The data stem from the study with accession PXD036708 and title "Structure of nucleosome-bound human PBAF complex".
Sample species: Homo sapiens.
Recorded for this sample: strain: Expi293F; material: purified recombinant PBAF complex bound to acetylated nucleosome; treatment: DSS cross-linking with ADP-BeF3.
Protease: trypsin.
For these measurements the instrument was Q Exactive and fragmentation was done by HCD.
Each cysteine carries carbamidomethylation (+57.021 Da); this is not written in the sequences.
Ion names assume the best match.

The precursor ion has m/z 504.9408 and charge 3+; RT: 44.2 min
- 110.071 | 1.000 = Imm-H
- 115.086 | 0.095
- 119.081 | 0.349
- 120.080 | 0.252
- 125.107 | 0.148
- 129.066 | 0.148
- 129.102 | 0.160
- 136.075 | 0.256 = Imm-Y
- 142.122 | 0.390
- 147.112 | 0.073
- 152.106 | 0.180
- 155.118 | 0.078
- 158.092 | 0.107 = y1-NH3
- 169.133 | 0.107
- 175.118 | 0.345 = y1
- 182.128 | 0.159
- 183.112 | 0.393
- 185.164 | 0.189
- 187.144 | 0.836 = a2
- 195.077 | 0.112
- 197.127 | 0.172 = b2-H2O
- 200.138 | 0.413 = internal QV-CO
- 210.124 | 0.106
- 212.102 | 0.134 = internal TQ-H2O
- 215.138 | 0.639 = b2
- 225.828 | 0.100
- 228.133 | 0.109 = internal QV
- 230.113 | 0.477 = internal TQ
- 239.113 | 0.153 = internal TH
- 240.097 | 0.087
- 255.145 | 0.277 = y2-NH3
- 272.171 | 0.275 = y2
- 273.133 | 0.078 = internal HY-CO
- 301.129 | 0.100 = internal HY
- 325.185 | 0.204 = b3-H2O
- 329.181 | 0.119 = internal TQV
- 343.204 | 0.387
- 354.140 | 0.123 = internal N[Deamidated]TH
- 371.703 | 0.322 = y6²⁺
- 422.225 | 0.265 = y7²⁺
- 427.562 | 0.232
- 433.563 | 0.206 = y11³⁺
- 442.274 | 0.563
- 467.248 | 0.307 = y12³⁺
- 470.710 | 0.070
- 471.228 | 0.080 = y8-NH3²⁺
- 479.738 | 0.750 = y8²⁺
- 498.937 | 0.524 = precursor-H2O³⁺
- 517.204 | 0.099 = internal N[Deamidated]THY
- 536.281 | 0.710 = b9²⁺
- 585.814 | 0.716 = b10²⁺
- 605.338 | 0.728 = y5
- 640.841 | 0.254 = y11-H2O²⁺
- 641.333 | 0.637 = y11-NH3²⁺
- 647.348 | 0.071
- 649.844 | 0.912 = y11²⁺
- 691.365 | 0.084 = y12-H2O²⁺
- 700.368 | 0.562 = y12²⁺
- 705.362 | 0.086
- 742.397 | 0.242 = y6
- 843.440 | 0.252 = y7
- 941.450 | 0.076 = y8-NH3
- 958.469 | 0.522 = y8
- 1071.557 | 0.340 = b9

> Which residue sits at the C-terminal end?
Arginine (R).

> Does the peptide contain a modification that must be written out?
Yes, the peptide has deamidation on N6.

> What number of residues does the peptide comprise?
13 residues in total.

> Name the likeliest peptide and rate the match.
LTQVLN[Deamidated]THYVAPR
Est. probability: 99%